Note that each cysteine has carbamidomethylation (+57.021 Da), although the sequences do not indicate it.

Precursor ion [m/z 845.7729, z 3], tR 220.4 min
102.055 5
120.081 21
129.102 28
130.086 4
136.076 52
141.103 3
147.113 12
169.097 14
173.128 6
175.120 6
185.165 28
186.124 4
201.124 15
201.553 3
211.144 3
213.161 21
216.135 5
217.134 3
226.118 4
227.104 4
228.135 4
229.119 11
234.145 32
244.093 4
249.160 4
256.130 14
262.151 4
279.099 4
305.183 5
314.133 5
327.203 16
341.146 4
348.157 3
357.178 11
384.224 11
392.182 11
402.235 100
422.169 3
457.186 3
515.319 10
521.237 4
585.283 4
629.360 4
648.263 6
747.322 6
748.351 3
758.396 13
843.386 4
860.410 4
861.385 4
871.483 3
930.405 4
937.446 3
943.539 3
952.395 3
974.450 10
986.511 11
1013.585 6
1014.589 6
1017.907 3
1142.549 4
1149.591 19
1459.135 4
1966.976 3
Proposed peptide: LVNPESGYNVSLLYDLENLPASK (confidence 99%)
Mass error: +2.5 ppm
Intensity explained: 83%
Protein's organism: Homo sapiens
Order taken from the database: L1-V2, P4-Y8, V10-L13
Ion assignments:
102.055	imm(E)
129.102	y1-H2O
130.086	y1-NH3
136.076	imm(Y)
141.103	internal PA-CO
147.113	y1
169.097	internal PA
173.128	internal SL-CO
185.165	a2
201.124	internal SL
211.144	internal LP
213.161	b2
216.135	y2-H2O
227.104	internal PE
228.135	internal NL
229.119	internal DL
234.145	y2
244.093	internal EN
249.160	y5-H2O^2
256.130	internal PAS
279.099	internal YD
305.183	y3
314.133	internal PES
327.203	b3
341.146	internal NPE
357.178	internal LEN
384.224	y4-H2O
392.182	internal LYD
402.235	y4
422.169	internal SGYN
515.319	y5
629.360	y6
648.263	internal PESGYN
758.396	y7
843.386	b8-NH3
860.410	b8
871.483	y8
974.450	b9
986.511	y9
1142.549	b11-H2O
1149.591	y10

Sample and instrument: The sample was prepared from Homo sapiens. Recorded for this sample: strain: HUVEC (primary human umbilical vein endothelial cells); material: endothelial cells; extract: cytoplasmic protein fraction; treatment: untreated control; method: Q Exactive, data-dependent acquisition, label-free. The fragmentation method was HCD.